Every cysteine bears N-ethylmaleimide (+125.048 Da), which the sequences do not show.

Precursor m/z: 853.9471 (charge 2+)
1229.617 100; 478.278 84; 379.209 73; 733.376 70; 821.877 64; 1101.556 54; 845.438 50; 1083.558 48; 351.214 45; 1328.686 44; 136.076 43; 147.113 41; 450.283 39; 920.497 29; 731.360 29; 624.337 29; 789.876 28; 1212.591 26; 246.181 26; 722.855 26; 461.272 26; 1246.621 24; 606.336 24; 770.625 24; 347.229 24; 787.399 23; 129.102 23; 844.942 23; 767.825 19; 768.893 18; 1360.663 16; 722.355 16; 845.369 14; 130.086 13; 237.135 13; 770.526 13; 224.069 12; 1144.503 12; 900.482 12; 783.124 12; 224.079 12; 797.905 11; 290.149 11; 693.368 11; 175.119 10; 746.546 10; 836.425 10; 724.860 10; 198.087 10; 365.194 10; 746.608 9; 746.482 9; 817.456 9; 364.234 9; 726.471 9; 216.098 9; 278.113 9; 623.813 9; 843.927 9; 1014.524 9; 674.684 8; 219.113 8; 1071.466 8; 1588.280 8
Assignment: LGAHVQSNLYYNTVK - confident
Modifications: none; Molecular formula: C77H119N21O23; Calculated mass: 1705.8788 Da; Mass error: +0.5 ppm; Explained intensity: 77%; Bonds covered: 13 of 14; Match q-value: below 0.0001; Observed mass: 1705.880 Da
Ions assigned:
1229.617 100 y10; 478.278 84 b5; 379.209 73 b4; 733.376 70 y12++; 821.877 64 unassigned; 1101.556 54 y9; 845.438 50 precursor-NH3++; 1083.558 48 b10; 351.214 45 a4; 1328.686 44 y11; 136.076 43 imm Y; 147.113 41 y1; 450.283 39 a5; 920.497 29 b9; 731.360 29 b13++; 624.337 29 y5; 789.876 28 unassigned; 1212.591 26 y10-NH3; 246.181 26 y2; 722.855 26 b13-H2O++ 13C; 461.272 26 y4; 1246.621 24 b11; 606.336 24 b6; 770.625 24 unassigned; 347.229 24 y3; 787.399 23 y6; 129.102 23 y1-H2O; 844.942 23 precursor-H2O++; 767.825 19 unassigned; 768.893 18 y13++; 1360.663 16 b12; 722.355 16 b13-H2O++; 845.369 14 unassigned; 130.086 13 y1-NH3; 237.135 13 HV internal; 770.526 13 unassigned; 224.069 12 unassigned; 1144.503 12 unassigned; 900.482 12 y7; 783.124 12 unassigned; 224.079 12 unassigned; 797.905 11 unassigned; 290.149 11 unassigned; 693.368 11 b7; 175.119 10 unassigned; 746.546 10 unassigned; 836.425 10 unassigned; 724.860 10 y12-NH3++; 198.087 10 QS-H2O internal; 365.194 10 HVQ internal; 746.608 9 unassigned; 746.482 9 unassigned; 817.456 9 unassigned; 364.234 9 unassigned; 726.471 9 unassigned; 216.098 9 QS internal; 278.113 9 YN internal; 623.813 9 b11++; 843.927 9 unassigned; 1014.524 9 y8; 674.684 8 unassigned; 219.113 8 unassigned; 1071.466 8 unassigned; 1588.280 8 unassigned

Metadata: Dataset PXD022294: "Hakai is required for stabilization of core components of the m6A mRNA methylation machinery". Sample: Drosophila melanogaster. Experimental condition: strain: S2R+; material: cells; genotype: control knockdown (lacZ dsRNA). Peptides were generated by digestion with trypsin. Fragmentation: HCD; instrument: Q Exactive Plus.